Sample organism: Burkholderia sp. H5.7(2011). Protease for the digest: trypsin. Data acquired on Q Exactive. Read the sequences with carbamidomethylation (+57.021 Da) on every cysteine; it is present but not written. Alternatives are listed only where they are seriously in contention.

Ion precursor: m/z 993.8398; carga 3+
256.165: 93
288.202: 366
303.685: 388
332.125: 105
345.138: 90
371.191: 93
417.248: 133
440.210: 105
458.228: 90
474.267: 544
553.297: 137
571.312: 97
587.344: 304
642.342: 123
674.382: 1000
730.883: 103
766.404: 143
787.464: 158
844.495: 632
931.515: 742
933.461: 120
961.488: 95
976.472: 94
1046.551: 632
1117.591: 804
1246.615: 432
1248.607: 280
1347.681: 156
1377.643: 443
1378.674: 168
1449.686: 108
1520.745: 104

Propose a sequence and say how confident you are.
AALDSIAYQSLDVLAAMEADSGISIGELR (prob. 99%)

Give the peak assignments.
674.382 -> y6, 1117.591 -> y11, 931.515 -> y9, 844.495 -> y8, 1046.551 -> y10, 474.267 -> y4, 1377.643 -> y13, 1246.615 -> y12, 288.202 -> y2, 587.344 -> y5, 1248.607 -> b12, 787.464 -> y7, 1347.681 -> b13, 553.297 -> b6-H2O, 417.248 -> y3, 642.342 -> b7, 933.461 -> b9, 440.210 -> b5-H2O, 332.125 -> AME internal, 571.312 -> b6, 256.165 -> b3, 371.191 -> b4, 458.228 -> b5

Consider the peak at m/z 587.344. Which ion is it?
The ion y5 gives the peak at m/z 587.344; it corresponds to the last 5 residues (IGELR), charge 1+.

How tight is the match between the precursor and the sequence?
The theoretical m/z is 993.8375, which gives an error of +2.3 ppm.

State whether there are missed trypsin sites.
There are none.

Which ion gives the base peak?
The signal at m/z 674.382 corresponds to y6, namely the last 6 residues (SIGELR), charge 1+.